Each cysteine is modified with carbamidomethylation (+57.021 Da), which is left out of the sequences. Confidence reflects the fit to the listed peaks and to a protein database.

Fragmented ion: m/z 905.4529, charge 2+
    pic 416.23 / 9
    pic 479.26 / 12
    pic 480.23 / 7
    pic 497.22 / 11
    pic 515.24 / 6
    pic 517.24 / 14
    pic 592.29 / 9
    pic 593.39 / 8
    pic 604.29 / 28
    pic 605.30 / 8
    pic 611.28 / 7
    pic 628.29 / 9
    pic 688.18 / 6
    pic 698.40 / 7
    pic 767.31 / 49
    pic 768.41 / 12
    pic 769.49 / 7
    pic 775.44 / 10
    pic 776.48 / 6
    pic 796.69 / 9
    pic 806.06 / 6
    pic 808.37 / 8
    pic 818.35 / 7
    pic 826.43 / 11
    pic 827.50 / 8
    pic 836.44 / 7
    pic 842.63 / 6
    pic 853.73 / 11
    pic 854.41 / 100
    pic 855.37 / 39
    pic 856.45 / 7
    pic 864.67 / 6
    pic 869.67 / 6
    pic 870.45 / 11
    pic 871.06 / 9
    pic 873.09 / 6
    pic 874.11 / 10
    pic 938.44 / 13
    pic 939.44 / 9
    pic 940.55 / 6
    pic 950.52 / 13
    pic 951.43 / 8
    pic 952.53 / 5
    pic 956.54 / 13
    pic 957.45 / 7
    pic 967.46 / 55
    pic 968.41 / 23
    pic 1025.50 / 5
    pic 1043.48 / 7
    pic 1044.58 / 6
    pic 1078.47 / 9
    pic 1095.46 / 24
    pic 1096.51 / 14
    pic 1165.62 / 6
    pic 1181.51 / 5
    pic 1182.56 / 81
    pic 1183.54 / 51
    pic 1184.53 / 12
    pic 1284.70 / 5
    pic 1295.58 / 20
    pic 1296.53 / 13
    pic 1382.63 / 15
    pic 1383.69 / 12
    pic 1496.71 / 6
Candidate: EALNSLSQLSYSTSSSK[Label:13C(6)15N(2)] [firm]
PTMs: a heavy SILAC label on K17 | Chemical formula: C69[13C]6H124N18[15N]2O31 | Precursor mass error: +1.6 ppm | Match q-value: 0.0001 | Measured neutral mass: 1808.891 Da | Stretches of unproven order: E1-L3, S14-K17
What each peak is: 854.41 y8, 1182.56 y11, 967.46 y9, 1183.54 y11 iso1, 767.31 y7, 855.37 y8 iso1, 604.29 y6, 1095.46 y10, 968.41 y9 iso1, 1295.58 y12, 1382.63 y13, 1096.51 y10 iso1, 517.24 y5, 950.52 y9-17, 1296.53 y12 iso1, 956.54 b9, 938.44 b9-18, 768.41 y7 iso1, 1383.69 y13 iso1, 826.43 b8-17, 497.22 b5-18, 416.23 y4, 1078.47 y10-17, 628.29 b6, 951.43 y9-17 iso1, 605.30 y6 iso1, 1043.48 b10, 698.40 b7-17, 957.45 b9 iso1, 611.28 b6-17, 836.44 y8-18, 1165.62 y11-17, 1044.58 b10 iso1, 1496.71 y14, 515.24 b5, 1025.50 b10-18

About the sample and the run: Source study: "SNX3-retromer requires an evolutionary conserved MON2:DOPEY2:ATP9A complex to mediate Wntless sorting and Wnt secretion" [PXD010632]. Biological source: Homo sapiens. The sample: strain: RPE-1; material: cell lysate; extract: GFP nanotrap immunoprecipitation; silac channels: GFP (light), GFP-SNX3 (medium), GFP-SNX12 (heavy). The protease used was trypsin. Run on LTQ Orbitrap Velos, fragmented with CID. The fragment scans are low resolution (about ±0.5 m/z).